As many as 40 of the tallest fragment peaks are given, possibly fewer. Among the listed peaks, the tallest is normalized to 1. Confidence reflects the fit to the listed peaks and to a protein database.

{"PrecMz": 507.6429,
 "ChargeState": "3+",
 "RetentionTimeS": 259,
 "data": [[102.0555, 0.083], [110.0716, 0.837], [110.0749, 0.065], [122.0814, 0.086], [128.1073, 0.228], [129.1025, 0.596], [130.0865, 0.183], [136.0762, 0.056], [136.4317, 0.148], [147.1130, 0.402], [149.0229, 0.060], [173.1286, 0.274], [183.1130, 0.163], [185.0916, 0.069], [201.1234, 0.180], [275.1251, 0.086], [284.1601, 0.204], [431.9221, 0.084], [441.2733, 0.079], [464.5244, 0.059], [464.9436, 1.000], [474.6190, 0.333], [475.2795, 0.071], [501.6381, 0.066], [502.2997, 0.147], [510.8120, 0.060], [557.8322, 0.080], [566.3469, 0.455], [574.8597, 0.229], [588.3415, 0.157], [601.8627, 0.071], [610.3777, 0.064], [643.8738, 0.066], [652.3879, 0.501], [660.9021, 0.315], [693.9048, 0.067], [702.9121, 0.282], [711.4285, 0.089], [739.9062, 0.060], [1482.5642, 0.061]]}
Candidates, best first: {"VTTAPGRKPRGRPK": "very likely, 90%"}
Molecular formula: C65H117N25O17
Calculated mass: 1519.9059 Da
Precursor error: +0.6 ppm
Bond coverage: 5 of 13
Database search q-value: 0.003
Neutral mass: 1519.907 Da
Residues the ladder does not order: P5-P13
Identified fragments:
147.1130	y1
574.8597	y10++
610.3777	y11++
660.9021	y12++
711.4285	y13++
474.6190	y13+++
201.1234	b2
129.1025	y1-H2O
130.0865	y1-NH3
566.3469	y10-NH3++
601.8627	y11-NH3++
652.3879	y12-NH3++
702.9121	y13-NH3++
183.1130	b2-H2O
284.1601	b3-H2O
173.1286	a2
501.6381	prec-H2O+++

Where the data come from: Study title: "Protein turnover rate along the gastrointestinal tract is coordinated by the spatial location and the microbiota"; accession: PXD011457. Species: Mus musculus. Experimental condition: fraction: SAX fraction pH 3. Cleaved with trypsin. Dissociation method: HCD.